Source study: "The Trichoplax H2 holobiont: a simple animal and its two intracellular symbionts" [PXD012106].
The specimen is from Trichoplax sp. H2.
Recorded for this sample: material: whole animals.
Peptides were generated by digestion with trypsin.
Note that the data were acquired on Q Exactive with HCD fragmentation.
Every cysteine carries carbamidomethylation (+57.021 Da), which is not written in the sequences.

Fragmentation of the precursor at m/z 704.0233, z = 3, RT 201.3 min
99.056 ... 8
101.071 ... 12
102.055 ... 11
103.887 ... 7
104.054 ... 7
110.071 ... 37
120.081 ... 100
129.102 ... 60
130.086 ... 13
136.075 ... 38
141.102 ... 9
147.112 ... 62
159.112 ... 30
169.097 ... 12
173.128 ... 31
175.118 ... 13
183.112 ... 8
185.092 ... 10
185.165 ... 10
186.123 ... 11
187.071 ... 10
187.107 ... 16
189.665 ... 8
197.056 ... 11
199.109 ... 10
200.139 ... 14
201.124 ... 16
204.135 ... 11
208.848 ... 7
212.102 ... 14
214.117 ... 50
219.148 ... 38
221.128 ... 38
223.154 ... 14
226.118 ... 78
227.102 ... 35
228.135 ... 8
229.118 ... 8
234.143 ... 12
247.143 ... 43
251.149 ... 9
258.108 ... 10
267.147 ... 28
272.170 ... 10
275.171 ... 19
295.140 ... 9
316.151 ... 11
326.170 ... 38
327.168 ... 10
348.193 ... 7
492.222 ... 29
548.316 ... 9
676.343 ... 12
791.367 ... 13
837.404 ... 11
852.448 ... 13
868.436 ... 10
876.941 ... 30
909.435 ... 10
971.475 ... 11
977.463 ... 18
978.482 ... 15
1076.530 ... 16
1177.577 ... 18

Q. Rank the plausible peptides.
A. GSVNPEVIHTVSVDALGCAGK
Certainty: firm

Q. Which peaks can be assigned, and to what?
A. 102.055 = imm. E, 110.071 = imm. H, 129.102 = y(1)-H2O, 130.086 = y(1)-NH3, 147.112 = y(1), 186.123 = y(2)-H2O, 187.107 = y(2)-NH3, 204.135 = y(2), 226.118 = b(3)-H2O, 275.171 = y(3), 326.170 = int(PEV), 492.222 = y(5), 676.343 = y(7), 791.367 = y(8), 868.436 = y(17)-NH3^2, 876.941 = y(17)^2, 909.435 = b(18)-H2O^2, 977.463 = y(10), 1076.530 = y(11), 1177.577 = y(12)

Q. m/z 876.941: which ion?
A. m/z 876.941 is due to y(17)^2, that is, the last 17 residues (PEVIHTVSVDALGCAGK), charge 2+.

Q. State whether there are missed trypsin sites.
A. No site was missed.

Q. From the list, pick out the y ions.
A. y1, y2, y3, y5, y7, y8, y10, y11, y12 and y17.

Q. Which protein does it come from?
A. beta-N-acetylhexosaminidase (TRIADDRAFT_2382, B3RUQ5, Trichoplax adhaerens), residues 319 to 339.